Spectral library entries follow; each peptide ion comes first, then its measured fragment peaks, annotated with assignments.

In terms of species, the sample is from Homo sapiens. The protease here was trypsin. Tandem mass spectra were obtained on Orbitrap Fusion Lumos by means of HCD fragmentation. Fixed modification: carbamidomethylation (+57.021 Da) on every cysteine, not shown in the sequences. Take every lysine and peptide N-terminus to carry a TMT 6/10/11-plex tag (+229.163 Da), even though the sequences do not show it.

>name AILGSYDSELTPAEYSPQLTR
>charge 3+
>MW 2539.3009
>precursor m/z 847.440
mz | abundance | assignment
:--- | :--- | :---
1162.592 | 100.0 | y10+i
1161.588 | 79.5 | y10
671.429 | 47.5 | b5
1166.597 | 47.2 | b9+i
136.075 | 42.4 | immonium Y
1165.593 | 40.6 | b9
178.324 | 39.7 | 
950.520 | 33.8 | b7+i
230.169 | 33.6 | whole tag
864.457 | 33.3 | y7
949.516 | 31.6 | b7
414.291 | 29.8 | b2
1065.543 | 26.1 | 
527.376 | 25.5 | b3
614.361 | 24.7 | y5
701.395 | 23.4 | y6
584.398 | 22.4 | b4
994.505 | 21.7 | y8+i
298.140 | 21.1 | internal-PAE
993.497 | 20.0 | y8
376.275 | 19.5 | 
301.207 | 17.7 | b1
1263.641 | 17.4 | 
1036.547 | 17.2 | b8
1018.529 | 17.2 | 
1064.538 | 17.1 | y9
141.102 | 16.9 | internal-PA-CO
169.097 | 16.1 | internal-PA
834.491 | 13.6 | b6
175.118 | 13.2 | y1
215.139 | 13.0 | internal-LT
653.417 | 12.9 | b5-H2O
226.118 | 12.6 | internal-PQ
110.071 | 12.6 | 
199.071 | 12.0 | internal-SE-H2O
120.080 | 11.6 | 
1138.605 | 10.6 | 
173.128 | 10.1 | 
463.309 | 9.8 | 
169.134 | 9.4 | 
1279.668 | 9.3 | b10+i
1148.582 | 9.0 | b9-H2O+i
1147.572 | 8.9 | b9-H2O
1262.627 | 8.8 | y11
581.800 | 8.4 | y10(2+)+i
1137.591 | 8.4 | a9
678.397 | 8.4 | 
217.081 | 8.3 | internal-SE
597.333 | 8.2 | y5-NH3
581.300 | 8.2 | y10(2+)
673.337 | 7.6 | 
366.132 | 7.3 | internal-SYD
1363.722 | 7.1 | 
1278.673 | 6.8 | b10
298.104 | 6.5 | 
270.144 | 6.4 | internal-TPA
279.097 | 6.4 | internal-YD
386.298 | 6.3 | a2
348.119 | 6.1 | internal-SYD-H2O
326.171 | 5.8 | 
423.149 | 5.5 | internal-GSYD
339.202 | 5.5 | internal-PQL
1219.602 | 5.5 | 
816.487 | 5.4 | b6-H2O
$$$$
ID confidence: 99%